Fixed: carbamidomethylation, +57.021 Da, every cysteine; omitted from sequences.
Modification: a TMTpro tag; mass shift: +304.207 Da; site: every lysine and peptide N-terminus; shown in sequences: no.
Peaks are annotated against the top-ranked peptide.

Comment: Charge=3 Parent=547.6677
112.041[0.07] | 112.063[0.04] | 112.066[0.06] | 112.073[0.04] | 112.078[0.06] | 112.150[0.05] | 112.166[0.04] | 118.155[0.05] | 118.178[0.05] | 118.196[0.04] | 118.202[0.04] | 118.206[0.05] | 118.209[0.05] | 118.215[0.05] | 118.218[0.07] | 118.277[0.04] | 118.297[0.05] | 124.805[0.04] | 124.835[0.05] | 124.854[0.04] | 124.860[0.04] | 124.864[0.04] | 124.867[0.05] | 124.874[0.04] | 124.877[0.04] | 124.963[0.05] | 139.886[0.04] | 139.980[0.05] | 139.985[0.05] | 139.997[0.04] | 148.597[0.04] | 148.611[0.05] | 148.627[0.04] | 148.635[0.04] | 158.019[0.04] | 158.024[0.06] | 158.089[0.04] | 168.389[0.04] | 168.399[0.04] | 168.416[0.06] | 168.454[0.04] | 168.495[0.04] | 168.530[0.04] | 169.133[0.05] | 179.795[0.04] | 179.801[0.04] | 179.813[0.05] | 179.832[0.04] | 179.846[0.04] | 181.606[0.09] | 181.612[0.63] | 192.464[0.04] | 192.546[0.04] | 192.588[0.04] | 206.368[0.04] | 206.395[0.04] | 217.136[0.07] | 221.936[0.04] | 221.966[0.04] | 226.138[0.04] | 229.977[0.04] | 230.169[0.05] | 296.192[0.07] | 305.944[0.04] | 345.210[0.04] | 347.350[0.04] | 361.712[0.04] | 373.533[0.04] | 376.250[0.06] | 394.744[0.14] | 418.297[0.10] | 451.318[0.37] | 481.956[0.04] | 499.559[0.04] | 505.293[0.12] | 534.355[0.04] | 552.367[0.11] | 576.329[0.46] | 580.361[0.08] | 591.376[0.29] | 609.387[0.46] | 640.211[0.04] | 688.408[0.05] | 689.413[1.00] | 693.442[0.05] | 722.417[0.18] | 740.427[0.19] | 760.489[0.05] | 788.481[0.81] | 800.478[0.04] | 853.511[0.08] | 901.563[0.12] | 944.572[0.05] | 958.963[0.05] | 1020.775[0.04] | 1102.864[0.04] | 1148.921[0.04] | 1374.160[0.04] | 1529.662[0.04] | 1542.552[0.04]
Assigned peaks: 451.32: y1, 552.37: y2, 609.39: y3, 740.43: y4, 853.51: y5, 376.25: b1, 505.29: b2, 576.33: b3, 689.41: b4, 788.48: b5, 901.56: b6, 534.36: y2-H2O, 591.38: y3-H2O, 296.19: y3-H2O++, 722.42: y4-H2O, 361.71: y4-H2O++, 760.49: a5
Putative peptide: AEALVLMGTK
Estimated confidence: 0.99
Also possible: n/a
Calculated monoisotopic mass: 1639.9828 Da | Error: -0.9 ppm | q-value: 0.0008 | Source protein: DNA-directed RNA polymerase III subunit RPC1 (POLR3A, O14802) | Precursor neutral mass: 1639.981 Da | Residues whose order the peaks leave open: none

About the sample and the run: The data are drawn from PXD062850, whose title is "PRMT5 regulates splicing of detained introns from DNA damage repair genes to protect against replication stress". The sample derives from Homo sapiens. The sample: material: Merkel cell carcinoma cells. The proteins were cleaved with trypsin. MS instrument: Orbitrap Eclipse | fragmentation: HCD.